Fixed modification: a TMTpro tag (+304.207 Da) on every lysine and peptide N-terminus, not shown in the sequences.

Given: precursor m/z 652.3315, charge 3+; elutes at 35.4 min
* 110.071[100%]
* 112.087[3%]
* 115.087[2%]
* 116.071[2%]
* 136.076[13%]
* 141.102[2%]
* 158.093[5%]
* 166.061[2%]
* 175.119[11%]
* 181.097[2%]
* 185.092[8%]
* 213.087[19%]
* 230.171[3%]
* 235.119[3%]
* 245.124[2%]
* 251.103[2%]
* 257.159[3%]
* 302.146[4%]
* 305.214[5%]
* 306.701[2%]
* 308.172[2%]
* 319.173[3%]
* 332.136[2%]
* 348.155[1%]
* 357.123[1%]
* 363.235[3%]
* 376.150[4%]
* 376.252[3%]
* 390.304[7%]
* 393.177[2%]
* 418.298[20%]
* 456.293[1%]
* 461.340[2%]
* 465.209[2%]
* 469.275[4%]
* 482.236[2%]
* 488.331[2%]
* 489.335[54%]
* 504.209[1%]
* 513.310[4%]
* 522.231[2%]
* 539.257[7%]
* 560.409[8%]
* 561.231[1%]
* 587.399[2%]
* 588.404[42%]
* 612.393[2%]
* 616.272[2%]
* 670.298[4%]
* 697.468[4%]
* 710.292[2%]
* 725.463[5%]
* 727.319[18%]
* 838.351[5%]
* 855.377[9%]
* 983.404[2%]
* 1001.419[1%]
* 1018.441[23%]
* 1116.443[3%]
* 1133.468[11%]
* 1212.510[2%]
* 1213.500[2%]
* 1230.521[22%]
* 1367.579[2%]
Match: IAVHPDYQGMGYGSR
Certainty: confident, 99%
Modifications: only the fixed ones; Elemental formula: C80[13C]7H132N22[15N]2O25S; Error: +1.8 ppm; Intensity explained: 91%; Bond coverage: 13 of 14; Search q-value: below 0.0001; Organism: Homo sapiens
Annotated peaks:
immonium H: 110.071
b2: 489.335
b3: 588.404
y9: 1018.441
y11: 1230.521
b1: 418.298
PD internal: 213.087
y7: 727.319
immonium Y: 136.076
y10: 1133.468
y1: 175.119
y8: 855.377
a3: 560.409
PD-CO internal: 185.092
a1: 390.304
y5: 539.257
b4: 725.463
tag ion: 305.214
y8-NH3: 838.351
y1-NH3: 158.093
a4: 697.468
b6 2+: 469.275
y3-NH3: 302.146
PDY internal: 376.150
y6: 670.298
b4 2+: 363.235
y3: 319.173
y10-NH3: 1116.443
HP internal: 235.119
immonium R-NH3: 112.087
y12: 1367.579
y11-NH3: 1213.500
a2: 461.340
y4: 482.236
y5-NH3: 522.231
y7-NH3: 710.292
y2-NH3: 245.124
y4-NH3: 465.209
y11-H2O: 1212.510
AVH internal: 308.172
y9-NH3: 1001.419
PDYQ internal: 504.209
PDYQG internal: 561.231

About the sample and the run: Material from Homo sapiens was analysed. Recorded for this sample: strain: LNCaP; material: nuclear lysate. Proteins were cut into peptides with trypsin. The measurements used Orbitrap Exploris 480 as the mass spectrometer and HCD for fragmentation.